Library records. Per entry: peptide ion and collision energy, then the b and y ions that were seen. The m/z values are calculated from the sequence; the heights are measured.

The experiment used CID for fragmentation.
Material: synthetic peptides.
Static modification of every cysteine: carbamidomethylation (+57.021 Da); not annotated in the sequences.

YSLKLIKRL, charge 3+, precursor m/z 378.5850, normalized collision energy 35
132.102 8 y(1)
208.653 3 y(3)++
246.644 2 b(4)++
251.103 87 b(2)
265.195 34 y(4)++
288.203 16 y(2)
303.186 5 b(5)++
321.737 62 y(5)++
385.784 57 y(6)++
416.298 101 y(3)
423.776 1 b(7)++
442.326 752 y(7)++
485.842 999 y(8)++
501.827 25 b(8)++
529.382 52 y(4)
605.366 13 b(5)
642.466 60 y(5)
718.450 3 b(6)
770.561 6 y(6)
846.545 1 b(7)

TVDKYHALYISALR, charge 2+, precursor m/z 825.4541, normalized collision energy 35
288.203 12 y(2)
316.150 29 b(3)
359.240 34 y(3)
408.206 13 b(7)++
418.255 6 y(7)++
444.245 74 b(4)
446.272 132 y(4)
522.303 68 y(9)++
546.280 14 b(9)++
559.356 165 y(5)
603.835 54 y(10)++
607.309 300 b(5)
667.883 310 y(11)++
722.420 347 y(6)
725.396 356 y(12)++
738.398 41 b(13)++
744.367 252 b(6)
774.930 50 y(13)++
835.504 370 y(7)
906.541 593 y(8)
928.489 189 b(8)
1043.600 999 y(9)
1091.552 103 b(9)
1204.636 113 b(10)
1206.663 508 y(10)
1291.668 26 b(11)
1334.758 30 y(11)
1362.705 24 b(12)
1449.785 52 y(12)
1475.789 54 b(13)

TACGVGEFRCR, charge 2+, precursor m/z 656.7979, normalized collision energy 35
333.123 47 b(3)
335.150 122 y(2)
384.185 12 y(5)++
390.144 54 b(4)
412.695 107 y(6)++
462.229 79 y(7)++
489.213 69 b(5)
490.740 174 y(8)++
491.251 96 y(3)
546.234 16 b(6)
569.742 16 b(10)++
570.755 392 y(9)++
606.274 153 y(10)++
638.319 999 y(4)
675.277 53 b(7)
767.362 23 y(5)
822.345 25 b(8)
824.383 144 y(6)
923.452 24 y(7)
978.446 126 b(9)
980.473 53 y(8)
1138.477 130 b(10)
1140.504 25 y(9)

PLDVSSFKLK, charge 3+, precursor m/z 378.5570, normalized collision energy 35
130.602 80 y(2)++
147.113 98 y(1)
211.144 236 b(2)
260.197 148 y(2)
326.171 449 b(3)
388.292 204 y(3)
404.750 328 y(7)++
425.239 445 b(4)
437.737 14 b(8)++
462.263 999 y(8)++
494.279 306 b(9)++
512.271 109 b(5)
518.805 804 y(9)++
535.360 387 y(4)
599.304 56 b(6)
622.392 425 y(5)
709.424 414 y(6)
746.372 27 b(7)
808.493 60 y(7)
874.467 26 b(8)
923.520 13 y(8)

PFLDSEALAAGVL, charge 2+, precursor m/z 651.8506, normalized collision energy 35
231.170 32 y(2)
245.128 27 b(2)
288.192 161 y(3)
358.213 31 b(3)
359.229 242 y(4)
430.266 591 y(5)
473.239 57 b(4)
543.350 140 y(6)
560.271 36 b(5)
614.387 153 y(7)
689.314 94 b(6)
743.430 22 y(8)
760.351 143 b(7)
830.462 47 y(9)
873.435 999 b(8)
944.472 621 b(9)
945.489 295 y(10)
1015.509 552 b(10)
1058.573 68 y(11)
1072.531 719 b(11)
1171.599 95 b(12)
1205.641 1 y(12)

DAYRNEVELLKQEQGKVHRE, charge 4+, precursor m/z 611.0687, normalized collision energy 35
187.071 30 b(2)
221.114 36 y(3)++
223.466 12 y(5)+++
242.473 43 y(6)+++
253.622 17 b(4)++
270.648 81 y(4)++
285.159 23 y(7)+++
304.162 91 y(2)
328.174 16 y(8)+++
334.696 48 y(5)++
350.135 21 b(3)
363.206 52 y(6)++
370.860 42 y(9)+++
375.164 117 b(6)++
413.558 135 y(10)+++
424.698 67 b(7)++
427.236 138 y(7)++
441.220 443 y(3)
451.253 149 y(11)+++
487.256 23 b(12)+++
488.948 805 y(12)+++
489.220 805 b(8)++
491.757 77 y(8)++
506.236 72 b(4)
530.270 57 b(13)+++
531.962 115 y(13)+++
540.289 640 y(4)
545.762 192 b(9)++
555.786 490 y(9)++
564.985 456 y(14)+++
572.957 189 b(14)+++
591.964 232 b(15)+++
602.304 624 b(10)++
619.834 755 y(10)++
620.279 755 b(5)
634.662 89 b(16)+++
646.013 81 y(16)+++
666.351 25 b(11)++
667.685 336 b(17)+++
668.384 13 y(5)
676.376 989 y(11)++
698.047 80 y(17)+++
725.405 251 y(6)
730.381 109 b(12)++
732.918 627 y(12)++
749.321 655 b(6)
794.902 217 b(13)++
797.439 999 y(13)++
846.973 92 y(14)++
848.390 311 b(7)
853.464 99 y(7)
858.931 91 b(14)++
887.442 45 b(15)++
911.495 28 y(15)++
951.489 133 b(16)++
968.516 27 y(16)++
977.432 564 b(8)
982.506 95 y(8)
1046.567 2 y(17)++
1069.553 4 b(18)++
1090.516 313 b(9)
1110.565 55 y(9)
1147.604 1 b(19)++
1203.600 208 b(10)
1238.660 6 y(10)
1331.695 28 b(11)
1351.744 2 y(11)

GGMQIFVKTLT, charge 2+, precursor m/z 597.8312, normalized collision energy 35
233.150 23 y(2)
246.091 11 b(3)
281.184 1 y(5)++
334.197 27 y(3)
354.718 2 y(6)++
374.149 31 b(4)
411.260 3 y(7)++
431.236 7 b(8)++
462.292 296 y(4)
475.289 25 y(8)++
481.760 115 b(9)++
487.233 146 b(5)
538.302 999 b(10)++
540.810 33 y(9)++
561.361 99 y(5)
569.320 24 y(10)++
634.302 65 b(6)
708.429 241 y(6)
733.370 266 b(7)
821.513 76 y(7)
861.465 79 b(8)
949.572 17 y(8)
962.513 139 b(9)
1075.597 144 b(10)

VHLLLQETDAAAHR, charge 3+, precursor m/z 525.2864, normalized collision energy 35
175.119 51 y(1)
192.111 17 y(3)++
227.630 23 y(4)++
232.155 1 b(4)++
237.135 371 b(2)
263.148 44 y(5)++
312.178 73 y(2)
320.662 40 y(6)++
350.219 171 b(3)
352.726 19 b(6)++
371.186 121 y(7)++
383.215 185 y(3)
417.248 65 b(7)++
435.707 32 y(8)++
454.252 217 y(4)
463.303 90 b(4)
467.771 38 b(8)++
499.736 64 y(9)++
556.278 143 y(10)++
560.803 61 b(10)++
576.387 122 b(5)
596.322 19 b(11)++
612.820 356 y(11)++
631.841 9 b(12)++
640.316 180 y(6)
669.362 999 y(12)++
700.370 70 b(13)++
704.445 83 b(6)
737.892 38 y(13)++
741.364 121 y(7)
833.488 97 b(7)
870.406 59 y(8)
934.536 14 b(8)
998.465 16 y(9)
1049.563 32 b(9)
1111.549 3 y(10)
1120.600 11 b(10)
1191.637 2 b(11)
1262.674 4 b(12)

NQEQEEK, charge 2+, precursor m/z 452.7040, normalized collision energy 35
147.113 168 y(1)
243.109 496 b(2)
267.132 68 y(4)++
276.155 33 y(2)
372.151 83 b(3)
395.682 423 y(6)++
405.198 240 y(3)
500.210 21 b(4)
533.257 350 y(4)
629.253 304 b(5)
662.299 999 y(5)
758.295 47 b(6)

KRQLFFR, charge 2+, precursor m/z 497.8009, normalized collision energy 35
175.119 515 y(1)
285.203 240 b(2)
291.674 9 y(4)++
322.187 230 y(2)
337.211 63 b(5)++
355.703 53 y(5)++
413.262 146 b(3)
433.753 999 y(6)++
469.256 751 y(3)
526.346 188 b(4)
582.340 366 y(4)
673.414 314 b(5)
710.398 915 y(5)
820.483 668 b(6)
866.500 83 y(6)

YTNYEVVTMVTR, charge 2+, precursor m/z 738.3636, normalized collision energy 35
265.118 17 b(2)
276.167 47 y(2)
375.235 71 y(3)
379.161 31 b(3)
403.234 26 y(7)++
506.276 152 y(4)
542.225 60 b(4)
549.287 20 y(9)++
606.308 48 y(10)++
607.323 256 y(5)
656.832 49 y(11)++
671.267 91 b(5)
706.392 999 y(6)
770.336 44 b(6)
805.460 193 y(7)
869.404 57 b(7)
934.503 207 y(8)
970.452 76 b(8)
1097.566 80 y(9)
1101.492 27 b(9)
1200.561 48 b(10)
1211.609 93 y(10)
1301.608 27 b(11)
1312.657 17 y(11)